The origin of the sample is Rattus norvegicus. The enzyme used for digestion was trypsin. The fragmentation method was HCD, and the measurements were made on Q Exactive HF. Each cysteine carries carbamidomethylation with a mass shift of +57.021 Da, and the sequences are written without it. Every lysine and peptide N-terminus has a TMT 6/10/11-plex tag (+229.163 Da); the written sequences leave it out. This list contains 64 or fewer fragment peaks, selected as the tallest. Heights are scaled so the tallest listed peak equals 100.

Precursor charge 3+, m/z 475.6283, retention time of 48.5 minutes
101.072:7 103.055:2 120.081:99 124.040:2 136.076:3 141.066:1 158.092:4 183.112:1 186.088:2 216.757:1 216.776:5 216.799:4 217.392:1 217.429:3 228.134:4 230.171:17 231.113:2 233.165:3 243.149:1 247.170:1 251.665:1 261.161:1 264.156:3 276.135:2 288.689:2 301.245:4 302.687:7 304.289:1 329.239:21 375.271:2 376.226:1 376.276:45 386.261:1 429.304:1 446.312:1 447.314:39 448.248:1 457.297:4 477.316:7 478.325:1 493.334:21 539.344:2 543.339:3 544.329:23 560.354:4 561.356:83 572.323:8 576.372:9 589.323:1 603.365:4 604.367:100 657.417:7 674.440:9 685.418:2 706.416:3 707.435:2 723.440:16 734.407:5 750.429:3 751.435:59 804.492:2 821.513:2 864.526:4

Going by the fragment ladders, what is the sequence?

The precursor sits at m/z 475.6283 with charge 3+, so the neutral mass is 1423.863 Da.

The y ladder begins at 19.018 (water plus a proton) and is read from the C-terminus:
y1 376.276: +357.258 = K(+229.16)
y2 447.314: +71.038 = A
y3 561.356: +114.042 = N
y4 674.440: +113.084 = L/I
y5 821.513: +147.073 = F
Remaining mass between the last y ion and MH+: 603.36 = residues not identified by this step

b ions read from the N-terminal end; the starting point is a proton (1.007):
b1 329.239: +328.232 = V with the terminal +229.16
b3 604.367: +275.128 = possibly F + Q (order not shown)
b4 751.435: +147.068 = F
b5 864.526: +113.091 = L/I
From the last b ion to the whole peptide (MH+, less water): 542.33 = residues not identified by this step

Result: V<gap 275.128>FLNAK, incomplete where a mass is shown. Mass does not tell L from I, so L stands for either.

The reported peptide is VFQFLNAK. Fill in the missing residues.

The gap of 275.128 is FQ, calculated 275.127.
Whole peptide: calculated 1423.859 Da, measured 1423.863.

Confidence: 99%
Interpreted peaks: 604.367 = b(3), 120.081 = immonium F, 561.356 = y(3), 751.435 = b(4), 376.276 = y(1), 447.314 = y(2), 544.329 = y(3)-NH3, 329.239 = b(1), 230.171 = intact tag, 723.440 = a(4), 674.440 = y(4), 576.372 = a(3), 101.072 = immonium Q, 657.417 = y(4)-NH3, 734.407 = b(4)-NH3, 301.245 = a(1), 864.526 = b(5), 228.134 = internal LN, 158.092 = internal NA-CO, 233.165 = internal FL-CO, 821.513 = y(5), 276.135 = internal FQ, 186.088 = internal NA, 261.161 = internal FL, 429.304 = y(2)-H2O